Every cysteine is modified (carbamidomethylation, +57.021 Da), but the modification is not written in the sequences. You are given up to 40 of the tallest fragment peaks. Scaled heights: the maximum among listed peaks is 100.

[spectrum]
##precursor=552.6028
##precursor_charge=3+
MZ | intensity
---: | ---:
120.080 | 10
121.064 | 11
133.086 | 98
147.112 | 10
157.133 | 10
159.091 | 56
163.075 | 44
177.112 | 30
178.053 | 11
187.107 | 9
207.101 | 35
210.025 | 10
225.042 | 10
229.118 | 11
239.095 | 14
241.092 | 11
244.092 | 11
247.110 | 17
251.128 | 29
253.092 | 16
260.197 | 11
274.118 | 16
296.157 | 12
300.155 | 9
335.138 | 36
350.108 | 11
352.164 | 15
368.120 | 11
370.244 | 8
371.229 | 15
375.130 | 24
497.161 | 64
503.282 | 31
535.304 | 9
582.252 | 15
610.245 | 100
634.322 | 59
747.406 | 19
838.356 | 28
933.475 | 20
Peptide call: HDDELIDALMDQLK - 99%
Calculated monoisotopic mass: 1654.7872 Da; Mass error: -0.4 ppm; Cleavages seen: 11 of 13; Source protein: Coiled-coil domain-containing protein 13 (Ccdc13, D3YV10); Protein positions: 379-392; Species: Mus musculus
Assignments:
147.112: y1
229.118: int(ID)
244.092: int(DQ)
253.092: b2
260.197: y2
300.155: int(IDA)
350.108: b3-H2O
368.120: b3
370.244: y3-H2O
371.229: y3-NH3
375.130: int(MDQ)
497.161: b4
503.282: y4
582.252: a5
610.245: b5
634.322: y5
747.406: y6
838.356: b7
933.475: y8

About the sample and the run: The sample material stems from Mus musculus. Sample conditions: strain: C57BL/6J; material: testis; time: 8 weeks of age; extract: calmodulin immunoprecipitation eluate. Proteolysis: trypsin. Mass spectrometer: Q Exactive HF. Where isotope peaks gave a fragment's charge, it was converted to its singly charged m/z.